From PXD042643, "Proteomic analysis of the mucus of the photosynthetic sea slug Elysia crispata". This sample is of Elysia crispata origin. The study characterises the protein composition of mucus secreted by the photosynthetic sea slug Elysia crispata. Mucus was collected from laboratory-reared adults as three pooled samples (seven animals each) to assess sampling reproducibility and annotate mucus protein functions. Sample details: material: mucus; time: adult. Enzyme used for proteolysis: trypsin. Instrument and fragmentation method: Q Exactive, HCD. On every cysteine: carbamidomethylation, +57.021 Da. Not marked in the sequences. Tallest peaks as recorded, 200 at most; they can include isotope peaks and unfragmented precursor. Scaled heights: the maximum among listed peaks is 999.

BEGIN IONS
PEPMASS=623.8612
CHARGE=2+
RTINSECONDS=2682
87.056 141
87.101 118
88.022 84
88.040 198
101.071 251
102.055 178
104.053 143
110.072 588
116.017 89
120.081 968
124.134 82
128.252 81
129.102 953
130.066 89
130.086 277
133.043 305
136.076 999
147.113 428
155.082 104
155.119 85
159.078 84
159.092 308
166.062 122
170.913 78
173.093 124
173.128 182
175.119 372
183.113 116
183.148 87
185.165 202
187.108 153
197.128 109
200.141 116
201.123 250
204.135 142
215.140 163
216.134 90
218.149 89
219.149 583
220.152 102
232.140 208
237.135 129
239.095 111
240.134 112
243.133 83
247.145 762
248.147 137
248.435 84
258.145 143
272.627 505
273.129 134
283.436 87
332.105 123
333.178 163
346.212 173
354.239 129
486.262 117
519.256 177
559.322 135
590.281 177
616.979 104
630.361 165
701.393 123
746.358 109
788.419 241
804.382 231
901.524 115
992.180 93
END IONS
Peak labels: {"120.08": "immonium F", "129.10": "y1-H2O+", "247.15": "b2+", "219.15": "a2+", "147.11": "y1+", "130.09": "y1-NH3+", "101.07": "immonium Q", "788.42": "y9+", "346.21": "b3+", "630.36": "y7+", "187.11": "y2-NH3+", "204.14": "y2+", "248.15": "b2+ 13C", "559.32": "y6+", "701.39": "y8+", "901.52": "y10+", "220.15": "a2+ 13C"}
Top hit: VFVLSAAGQGIGK [99%]
Mods: none
Precursor error: -0.2 ppm
From protein: Dehydrogenase/reductase SDR family member 6 (RRG08_023116, A0AAE0XMT2)
Protein positions: 30-42
Species: Elysia crispata